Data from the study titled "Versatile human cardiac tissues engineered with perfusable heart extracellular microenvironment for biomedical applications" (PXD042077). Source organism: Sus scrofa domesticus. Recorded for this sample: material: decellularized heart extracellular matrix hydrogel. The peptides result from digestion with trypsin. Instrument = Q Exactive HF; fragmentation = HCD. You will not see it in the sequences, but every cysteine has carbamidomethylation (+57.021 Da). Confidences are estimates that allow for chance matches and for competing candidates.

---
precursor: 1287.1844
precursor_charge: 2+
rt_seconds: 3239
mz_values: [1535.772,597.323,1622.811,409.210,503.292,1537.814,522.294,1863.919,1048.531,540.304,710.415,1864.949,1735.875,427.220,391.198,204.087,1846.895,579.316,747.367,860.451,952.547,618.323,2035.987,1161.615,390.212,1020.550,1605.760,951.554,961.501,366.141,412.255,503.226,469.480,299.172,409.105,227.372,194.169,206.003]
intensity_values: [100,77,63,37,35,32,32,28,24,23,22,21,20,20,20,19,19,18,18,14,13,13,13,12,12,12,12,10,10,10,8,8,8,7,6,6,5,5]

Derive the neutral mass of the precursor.
Taking the proton mass 1.00728 off the m/z and then multiplying by 2 gives 2572.354 Da.

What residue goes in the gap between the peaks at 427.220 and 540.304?
The residue mass of leucine or isoleucine (L/I) is 113.084, which matches the gap of 113.084.

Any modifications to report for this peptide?
Yes, the peptide bears cyclisation to pyroglutamate on the N-terminus.

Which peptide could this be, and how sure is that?
(pyro)-QLTTLGIQLSPYNLSTLEDLNTR
Assignment confidence: secure, 99%

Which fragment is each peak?
299.172 internal GIQ, 390.212 y3, 391.198 internal YNL, 409.210 b4-H2O, 412.255 internal LGIQ, 427.220 b4, 503.292 y4, 522.294 b5-H2O, 540.304 b5, 579.316 b6-H2O, 597.323 b6, 618.323 y5, 710.415 b7, 747.367 y6, 860.451 y7, 951.554 b9, 961.501 y8, 1048.531 y9, 1161.615 y10, 1535.772 y13, 1622.811 y14, 1735.875 y15

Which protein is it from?
Dystrophin (DMD, Q5GN48), residues 2990 to 3012; number of other genes with the same peptide: 4.

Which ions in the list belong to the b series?
b4, b5, b6, b7 and b9.

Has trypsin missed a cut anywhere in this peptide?
Missed sites: 0.

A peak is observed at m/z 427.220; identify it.
m/z 427.220 represents b4, namely the first 4 residues (QLTT), charge 1+.